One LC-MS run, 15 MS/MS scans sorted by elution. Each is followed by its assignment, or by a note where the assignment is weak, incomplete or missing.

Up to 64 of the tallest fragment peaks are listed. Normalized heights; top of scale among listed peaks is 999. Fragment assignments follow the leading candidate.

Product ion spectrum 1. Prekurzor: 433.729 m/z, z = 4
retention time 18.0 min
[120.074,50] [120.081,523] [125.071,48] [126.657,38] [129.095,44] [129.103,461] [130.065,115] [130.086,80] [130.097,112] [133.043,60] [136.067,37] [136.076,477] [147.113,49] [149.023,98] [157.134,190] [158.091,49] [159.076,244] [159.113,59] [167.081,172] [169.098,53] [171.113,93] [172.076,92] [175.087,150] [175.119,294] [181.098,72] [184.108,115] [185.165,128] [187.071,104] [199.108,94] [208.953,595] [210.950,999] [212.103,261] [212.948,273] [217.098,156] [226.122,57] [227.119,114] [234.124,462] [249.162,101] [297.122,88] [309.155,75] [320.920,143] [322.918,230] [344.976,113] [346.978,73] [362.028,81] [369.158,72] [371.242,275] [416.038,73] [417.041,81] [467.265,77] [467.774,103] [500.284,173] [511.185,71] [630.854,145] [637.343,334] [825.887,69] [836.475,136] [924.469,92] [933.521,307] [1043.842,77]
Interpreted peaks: y1 +R at 175.119, y3 +PV at 371.242, y4 +E at 500.284, y5 +H at 637.343, y7 +AK at 836.475, y8 +P at 933.521, y8++ at 467.265, y1-NH3 at 158.091, a2 at 234.124, internal-PNP at 309.155, imm. F at 120.081
Best hit: NFPNPTQPAKHEPVR (good)
Theoretical neutral mass: 1730.8853 Da
Protein's organism: Elysia crispata

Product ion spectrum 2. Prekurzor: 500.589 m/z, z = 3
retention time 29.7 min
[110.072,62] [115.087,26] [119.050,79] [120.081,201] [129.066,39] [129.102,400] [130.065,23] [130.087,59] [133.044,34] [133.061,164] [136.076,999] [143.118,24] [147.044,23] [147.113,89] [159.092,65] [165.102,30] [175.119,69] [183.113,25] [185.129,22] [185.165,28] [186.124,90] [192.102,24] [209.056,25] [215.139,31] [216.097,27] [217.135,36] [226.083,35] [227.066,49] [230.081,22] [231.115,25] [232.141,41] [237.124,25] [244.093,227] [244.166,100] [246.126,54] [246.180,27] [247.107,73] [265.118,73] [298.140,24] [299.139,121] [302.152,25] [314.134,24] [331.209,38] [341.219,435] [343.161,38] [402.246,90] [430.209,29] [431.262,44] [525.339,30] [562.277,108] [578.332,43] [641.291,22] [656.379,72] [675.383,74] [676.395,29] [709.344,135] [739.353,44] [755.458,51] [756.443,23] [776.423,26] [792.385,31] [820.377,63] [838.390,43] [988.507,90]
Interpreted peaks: y1 +K at 147.113, y2 +V at 246.180, y4 +GQ at 431.262, y5 +F at 578.332, y6 +P at 675.383, y7 +T at 776.423, y9 +PD at 988.507, y1-H2O at 129.102, y1-NH3 at 130.087, a2 at 299.139, internal-PFG at 302.152, internal-PDT at 314.134, internal-PFGQ at 430.209, imm. F at 120.081, imm. Y at 136.076
Best hit: YYGKPDTPFGQVK (firm)
Theoretical neutral mass: 1498.7456 Da
Protein's organism: Elysia crispata

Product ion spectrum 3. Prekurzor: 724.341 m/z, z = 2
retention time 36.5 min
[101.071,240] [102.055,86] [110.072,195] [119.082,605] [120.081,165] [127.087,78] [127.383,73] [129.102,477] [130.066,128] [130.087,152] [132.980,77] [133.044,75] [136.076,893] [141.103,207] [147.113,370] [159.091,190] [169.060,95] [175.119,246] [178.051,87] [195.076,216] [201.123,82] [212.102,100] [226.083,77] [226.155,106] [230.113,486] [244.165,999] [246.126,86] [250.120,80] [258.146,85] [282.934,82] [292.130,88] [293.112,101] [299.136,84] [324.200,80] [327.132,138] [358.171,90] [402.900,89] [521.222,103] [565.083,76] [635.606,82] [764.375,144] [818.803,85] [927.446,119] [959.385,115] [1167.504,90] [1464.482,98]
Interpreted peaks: y1 +K at 147.113, y2 +P at 244.165, y6 at 764.375, y7 +Y at 927.446, b2 +TQ at 230.113, b3 +Q at 358.171, y1-H2O at 129.102, y1-NH3 at 130.087, y2-H2O at 226.155, b2-H2O at 212.102, b7-NH3 at 959.385, internal-QY at 292.130, internal-YE at 293.112, internal-YY-CO at 299.136, internal-YY at 327.132, internal-YEID at 521.222, imm. Q at 101.071, imm. E at 102.055, imm. Y at 136.076
Best hit: TQQYYYEIDPK (firm)
Theoretical neutral mass: 1446.6667 Da
Protein's organism: Elysia crispata

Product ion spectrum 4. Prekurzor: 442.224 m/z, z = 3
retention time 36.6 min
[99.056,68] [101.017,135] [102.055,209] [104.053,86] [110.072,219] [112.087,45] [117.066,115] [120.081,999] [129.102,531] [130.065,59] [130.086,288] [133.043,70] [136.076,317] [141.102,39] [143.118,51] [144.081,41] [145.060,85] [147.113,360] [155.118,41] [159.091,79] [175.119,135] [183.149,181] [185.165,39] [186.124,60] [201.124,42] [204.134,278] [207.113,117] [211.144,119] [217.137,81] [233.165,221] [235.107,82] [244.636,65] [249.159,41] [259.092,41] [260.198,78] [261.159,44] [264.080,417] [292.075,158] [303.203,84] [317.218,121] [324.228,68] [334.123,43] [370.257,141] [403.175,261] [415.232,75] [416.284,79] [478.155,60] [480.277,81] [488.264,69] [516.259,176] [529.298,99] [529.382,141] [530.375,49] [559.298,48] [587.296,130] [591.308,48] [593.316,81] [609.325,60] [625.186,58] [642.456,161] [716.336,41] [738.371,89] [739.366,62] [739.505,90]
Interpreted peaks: y1 +K at 147.113, y2 +G at 204.134, y3 +L at 317.218, y4 +Y at 480.277, y5 +E at 609.325, y6 +E at 738.371, b3 +MRD at 403.175, b4 +I at 516.259, b5 +A at 587.296, b6 +E at 716.336, y1-H2O at 129.102, y1-NH3 at 130.086, y2-H2O at 186.124, y5-H2O at 591.308, a4 at 488.264, a5 at 559.298, imm. E at 102.055, imm. M at 104.053, imm. R-NH3 at 112.087, imm. Y at 136.076
Best hit: MRDIAEEYLGK (firm)
Theoretical neutral mass: 1323.6493 Da
Protein's organism: Elysia crispata

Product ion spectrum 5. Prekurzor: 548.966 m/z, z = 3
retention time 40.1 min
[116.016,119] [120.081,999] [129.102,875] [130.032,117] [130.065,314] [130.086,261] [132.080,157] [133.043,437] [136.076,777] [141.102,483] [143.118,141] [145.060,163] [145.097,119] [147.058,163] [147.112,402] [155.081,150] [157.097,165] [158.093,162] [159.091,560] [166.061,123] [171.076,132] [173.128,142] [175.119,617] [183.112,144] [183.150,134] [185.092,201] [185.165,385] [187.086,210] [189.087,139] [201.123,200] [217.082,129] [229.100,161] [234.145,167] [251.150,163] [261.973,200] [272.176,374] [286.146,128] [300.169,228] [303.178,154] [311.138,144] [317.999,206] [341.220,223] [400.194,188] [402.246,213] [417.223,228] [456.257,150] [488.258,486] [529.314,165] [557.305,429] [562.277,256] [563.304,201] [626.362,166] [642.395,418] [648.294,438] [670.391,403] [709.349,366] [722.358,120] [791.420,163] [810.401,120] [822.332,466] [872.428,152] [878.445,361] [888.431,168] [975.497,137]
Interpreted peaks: y1 +K at 147.112, y2 +S at 234.145, y5 +DLT at 563.304, y7 +EV at 791.420, y8 +S at 878.445, y9 +P at 975.497, y9++ at 488.258, b4 at 456.257, b5 +T at 557.305, b6 +L at 670.391, y1-H2O at 129.102, y1-NH3 at 130.086, y13-NH3++ at 722.358, a5 at 529.314, a6 at 642.395
Best hit: ALRDTLPSEVDLTSK (firm)
Theoretical neutral mass: 1643.8730 Da
Protein's organism: Elysia crispata

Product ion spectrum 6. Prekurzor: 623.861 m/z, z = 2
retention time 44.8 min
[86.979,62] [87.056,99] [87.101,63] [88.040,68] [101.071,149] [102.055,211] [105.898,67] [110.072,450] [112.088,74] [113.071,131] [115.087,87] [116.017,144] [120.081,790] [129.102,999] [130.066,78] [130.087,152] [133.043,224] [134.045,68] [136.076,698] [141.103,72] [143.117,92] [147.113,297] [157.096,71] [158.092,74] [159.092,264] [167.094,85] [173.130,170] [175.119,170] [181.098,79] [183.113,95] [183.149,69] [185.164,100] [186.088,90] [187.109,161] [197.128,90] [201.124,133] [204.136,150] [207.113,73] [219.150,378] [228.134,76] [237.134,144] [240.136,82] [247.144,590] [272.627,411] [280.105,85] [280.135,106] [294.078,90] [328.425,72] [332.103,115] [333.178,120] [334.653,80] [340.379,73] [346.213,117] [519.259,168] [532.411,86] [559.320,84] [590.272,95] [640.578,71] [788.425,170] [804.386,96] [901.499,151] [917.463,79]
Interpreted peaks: y1 +K at 147.113, y2 +G at 204.136, y6 at 559.320, y9 +SAA at 788.425, b2 +VF at 247.144, b3 +V at 346.213, y1-H2O at 129.102, y1-NH3 at 130.087, y2-NH3 at 187.109, a2 at 219.150, internal-GIG at 228.134, imm. Q at 101.071, imm. F at 120.081
Best hit: VFVLSAAGQGIGK (firm)
Theoretical neutral mass: 1245.7081 Da
Protein's organism: Elysia crispata

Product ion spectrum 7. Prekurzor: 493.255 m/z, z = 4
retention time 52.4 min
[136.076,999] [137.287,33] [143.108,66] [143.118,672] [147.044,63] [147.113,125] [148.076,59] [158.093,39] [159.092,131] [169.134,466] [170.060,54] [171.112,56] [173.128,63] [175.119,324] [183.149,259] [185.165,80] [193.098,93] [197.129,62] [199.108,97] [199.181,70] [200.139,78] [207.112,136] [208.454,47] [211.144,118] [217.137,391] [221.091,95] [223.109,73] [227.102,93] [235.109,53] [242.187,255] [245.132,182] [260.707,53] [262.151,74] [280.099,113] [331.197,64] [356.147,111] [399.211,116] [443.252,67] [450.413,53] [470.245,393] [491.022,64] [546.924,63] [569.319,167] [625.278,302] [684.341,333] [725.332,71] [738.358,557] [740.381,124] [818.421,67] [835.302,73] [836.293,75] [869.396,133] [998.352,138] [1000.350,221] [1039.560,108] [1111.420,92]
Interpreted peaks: y1 +R at 175.119, y2 +S at 262.151, y3 +H at 399.211, y4 +A at 470.245, y5 +V at 569.319, y6 +D at 684.341, y9 +ELI at 1039.560, b2 +YG at 221.091, y1-NH3 at 158.093, a2 at 193.098, internal-PEE at 356.147, imm. Y at 136.076
Best hit: YGNPEELKELIDVAHSR (firm)
Theoretical neutral mass: 1968.9905 Da
Protein's organism: Elysia crispata

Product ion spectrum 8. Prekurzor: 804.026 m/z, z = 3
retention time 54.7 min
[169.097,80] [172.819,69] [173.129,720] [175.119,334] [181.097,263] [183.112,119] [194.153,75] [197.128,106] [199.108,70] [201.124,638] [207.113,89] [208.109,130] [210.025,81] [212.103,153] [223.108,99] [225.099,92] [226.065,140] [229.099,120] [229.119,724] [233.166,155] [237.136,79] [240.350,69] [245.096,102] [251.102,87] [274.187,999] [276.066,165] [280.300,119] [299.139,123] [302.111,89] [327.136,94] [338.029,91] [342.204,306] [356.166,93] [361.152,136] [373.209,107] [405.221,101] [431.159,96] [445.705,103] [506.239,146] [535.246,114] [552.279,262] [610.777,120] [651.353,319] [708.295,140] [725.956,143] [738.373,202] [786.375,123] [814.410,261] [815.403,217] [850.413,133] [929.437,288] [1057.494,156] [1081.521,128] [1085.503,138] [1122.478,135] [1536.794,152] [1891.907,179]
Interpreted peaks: y1 +R at 175.119, y2 +V at 274.187, y4 +YD at 552.279, y5 +V at 651.353, y6 +Y at 814.410, y7 +D at 929.437, b2-H2O at 208.109
Best hit: QPYYIHSFEDNSDYVYDVR (good)
Theoretical neutral mass: 2409.0550 Da
Protein's organism: Elysia crispata

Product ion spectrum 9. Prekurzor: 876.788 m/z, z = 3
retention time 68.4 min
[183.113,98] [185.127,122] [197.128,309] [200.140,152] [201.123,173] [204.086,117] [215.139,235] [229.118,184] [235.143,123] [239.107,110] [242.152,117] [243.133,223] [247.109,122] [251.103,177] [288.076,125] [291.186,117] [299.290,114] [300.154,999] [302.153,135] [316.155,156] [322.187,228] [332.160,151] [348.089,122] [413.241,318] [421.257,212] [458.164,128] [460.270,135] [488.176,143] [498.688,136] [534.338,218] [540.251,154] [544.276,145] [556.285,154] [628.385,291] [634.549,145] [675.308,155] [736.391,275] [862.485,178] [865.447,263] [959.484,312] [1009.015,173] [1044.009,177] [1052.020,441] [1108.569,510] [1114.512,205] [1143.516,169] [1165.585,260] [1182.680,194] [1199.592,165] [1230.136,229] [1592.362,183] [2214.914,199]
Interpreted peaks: y3 +RER at 460.270, y7 at 959.484, y18++ at 1052.020, y19++ +L at 1108.569, b3 +AVE at 300.154, b4 +I at 413.241, y9-NH3 at 1114.512
Best hit: AVEILSDITQNSLLGDQEIERER (tentative)

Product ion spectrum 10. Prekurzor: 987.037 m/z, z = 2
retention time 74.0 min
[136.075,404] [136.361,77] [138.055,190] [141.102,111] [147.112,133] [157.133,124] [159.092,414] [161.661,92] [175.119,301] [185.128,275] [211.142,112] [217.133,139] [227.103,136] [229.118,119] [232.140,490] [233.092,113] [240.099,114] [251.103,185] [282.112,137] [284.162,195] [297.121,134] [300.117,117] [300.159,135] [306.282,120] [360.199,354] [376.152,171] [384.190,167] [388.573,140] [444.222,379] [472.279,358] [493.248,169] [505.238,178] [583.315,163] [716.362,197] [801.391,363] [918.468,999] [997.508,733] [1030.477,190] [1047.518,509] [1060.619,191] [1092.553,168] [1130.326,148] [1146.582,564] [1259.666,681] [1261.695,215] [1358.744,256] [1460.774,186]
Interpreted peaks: y1 +R at 175.119, y2 +G at 232.140, y4 +PD at 444.222, y8 at 918.468, y9 +E at 1047.518, y10 +V at 1146.582, y11 +L at 1259.666, y12 +V at 1358.744, b2 +LA at 185.128, y9-NH3 at 1030.477, a2 at 157.133, internal-LP at 211.142, internal-EP at 227.103, internal-LD at 229.118, internal-ALD at 300.159, imm. Y at 136.075
Best hit: LALDTTVLVEPYTLPDGR (firm)
Theoretical neutral mass: 1972.0517 Da
Protein's organism: Elysia crispata

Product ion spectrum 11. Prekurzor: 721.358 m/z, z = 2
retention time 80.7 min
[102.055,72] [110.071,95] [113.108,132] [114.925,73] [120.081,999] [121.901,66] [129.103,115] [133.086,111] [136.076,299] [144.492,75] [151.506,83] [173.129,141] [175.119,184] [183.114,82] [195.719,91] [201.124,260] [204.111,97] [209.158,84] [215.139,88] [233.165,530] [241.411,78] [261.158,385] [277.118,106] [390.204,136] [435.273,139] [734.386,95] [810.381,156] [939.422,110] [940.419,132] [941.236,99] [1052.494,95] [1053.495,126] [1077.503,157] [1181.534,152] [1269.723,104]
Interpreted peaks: y1 +R at 175.119, y3 +LF at 435.273, y6 +EMD at 810.381, y7 +E at 939.422, y8 +L at 1052.494, y9 +E at 1181.534, b2 +LF at 261.158, b3 +E at 390.204, a2 at 233.165, internal-FE at 277.118, imm. E at 102.055, imm. F at 120.081
Best hit: LFELEEMDLFR (firm)
Theoretical neutral mass: 1440.6959 Da
Protein's organism: Elysia crispata

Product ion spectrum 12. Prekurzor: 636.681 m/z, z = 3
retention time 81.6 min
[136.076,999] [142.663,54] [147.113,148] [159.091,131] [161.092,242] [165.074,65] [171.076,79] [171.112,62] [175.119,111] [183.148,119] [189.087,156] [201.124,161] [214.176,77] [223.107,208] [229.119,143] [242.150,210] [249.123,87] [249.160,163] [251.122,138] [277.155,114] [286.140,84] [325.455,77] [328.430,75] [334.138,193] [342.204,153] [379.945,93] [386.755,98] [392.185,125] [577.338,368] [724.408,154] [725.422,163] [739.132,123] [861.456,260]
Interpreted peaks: y1 +K at 147.113, y5 at 577.338, y6 +F at 724.408, y7 +H at 861.456, b2 +TS at 189.087, b2-H2O at 171.076, b3-H2O at 334.138, a2 at 161.092, internal-LD-CO at 201.124, internal-LD at 229.119, internal-LQ at 242.150, internal-YL-CO at 249.160, internal-YL at 277.155, internal-LDI at 342.204, imm. Y at 136.076
Best hit: TSYLDILQIHFPSFVK (good)
Theoretical neutral mass: 1907.0193 Da
Protein's organism: Elysia crispata

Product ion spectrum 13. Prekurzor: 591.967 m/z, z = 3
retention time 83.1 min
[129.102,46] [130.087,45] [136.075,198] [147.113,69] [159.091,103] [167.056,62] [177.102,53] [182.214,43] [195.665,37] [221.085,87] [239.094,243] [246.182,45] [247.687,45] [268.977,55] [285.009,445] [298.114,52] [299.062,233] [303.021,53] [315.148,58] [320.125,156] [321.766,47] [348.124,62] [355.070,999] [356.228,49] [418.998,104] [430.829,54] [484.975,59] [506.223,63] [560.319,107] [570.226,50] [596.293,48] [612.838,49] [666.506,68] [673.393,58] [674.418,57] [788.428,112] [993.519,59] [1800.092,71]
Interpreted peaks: y1 +K at 147.113, y2 +V at 246.182, y4 +WQ at 560.319, y6 +DL at 788.428, b5 at 570.226, y1-H2O at 129.102, y1-NH3 at 130.087, y3-H2O at 356.228, b3-H2O at 348.124, imm. Y at 136.075, imm. W at 159.091
Best hit: YSDFGVIGFDLWQVK (good)
Theoretical neutral mass: 1772.8774 Da
Protein's organism: Elysia crispata

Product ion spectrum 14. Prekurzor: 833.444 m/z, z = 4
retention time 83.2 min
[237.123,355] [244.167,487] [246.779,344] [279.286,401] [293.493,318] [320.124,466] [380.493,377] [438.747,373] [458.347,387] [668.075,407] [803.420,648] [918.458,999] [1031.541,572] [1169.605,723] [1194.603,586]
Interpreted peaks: y7 at 803.420, y8 +D at 918.458, y9 +L at 1031.541, y10 +Y at 1194.603
Best hit: LISLKDLHEQALQFSQALTYLDTAQQEVK (tentative)

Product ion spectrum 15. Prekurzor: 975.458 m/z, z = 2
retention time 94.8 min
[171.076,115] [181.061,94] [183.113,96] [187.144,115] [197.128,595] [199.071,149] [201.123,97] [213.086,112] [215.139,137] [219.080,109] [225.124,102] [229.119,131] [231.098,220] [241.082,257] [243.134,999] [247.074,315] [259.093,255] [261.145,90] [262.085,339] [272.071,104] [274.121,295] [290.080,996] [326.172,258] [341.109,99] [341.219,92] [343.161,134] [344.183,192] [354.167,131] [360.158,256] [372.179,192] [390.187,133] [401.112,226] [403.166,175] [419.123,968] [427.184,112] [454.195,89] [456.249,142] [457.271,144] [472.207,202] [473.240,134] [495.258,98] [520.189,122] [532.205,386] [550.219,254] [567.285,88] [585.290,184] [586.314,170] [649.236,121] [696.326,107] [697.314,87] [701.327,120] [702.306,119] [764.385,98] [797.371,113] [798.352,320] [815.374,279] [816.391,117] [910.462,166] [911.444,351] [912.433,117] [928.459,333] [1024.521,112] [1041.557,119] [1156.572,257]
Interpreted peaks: y2 +EL at 261.145, y3 +E at 390.187, y4 +C[Carbamidomethyl] at 550.219, b2 +LT at 215.139, b3 +E at 344.183, b4 +L at 457.271, b5 +E at 586.314, b6 +D at 701.327, b7 +N at 815.374, b8 +L at 928.459, b9 +I at 1041.557, b10 +D at 1156.572, y2-H2O at 243.134, y3-H2O at 372.179, y4-H2O at 532.205, b2-H2O at 197.128, b3-H2O at 326.172, b7-H2O at 797.371, b7-NH3 at 798.352, b8-H2O at 910.462, b8-NH3 at 911.444, b9-NH3 at 1024.521, a2 at 187.144, internal-ID-CO at 201.123, internal-TE-H2O at 213.086, internal-DM-CO at 219.080, internal-ID at 229.119, internal-TE at 231.098, internal-EE-H2O at 241.082, internal-DM at 247.074, internal-EE at 259.093, internal-C[Carbamidomethyl]E-CO at 262.085, internal-C[Carbamidomethyl]E-H2O at 272.071, internal-LC[Carbamidomethyl] at 274.121, internal-C[Carbamidomethyl]E at 290.080, internal-NLI at 341.219, internal-DNL at 343.161, internal-IDM at 360.158, internal-C[Carbamidomethyl]EE-H2O at 401.112, internal-LC[Carbamidomethyl]E at 403.166, internal-C[Carbamidomethyl]EE at 419.123, internal-DNLI at 456.249, internal-LEDN at 472.207, internal-LIDM at 473.240, internal-DMLC[Carbamidomethyl] at 520.189
Best hit: LTELEDNLIDMLC[Carbamidomethyl]EEL (firm)
Theoretical neutral mass: 1948.9009 Da
Protein's organism: Elysia crispata

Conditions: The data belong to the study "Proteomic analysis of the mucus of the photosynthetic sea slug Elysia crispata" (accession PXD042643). The sample is from Elysia crispata. Recorded for this sample: material: mucus; time: adult. Protease for the digest: trypsin. MS2 spectra: HCD, acquired on Q Exactive.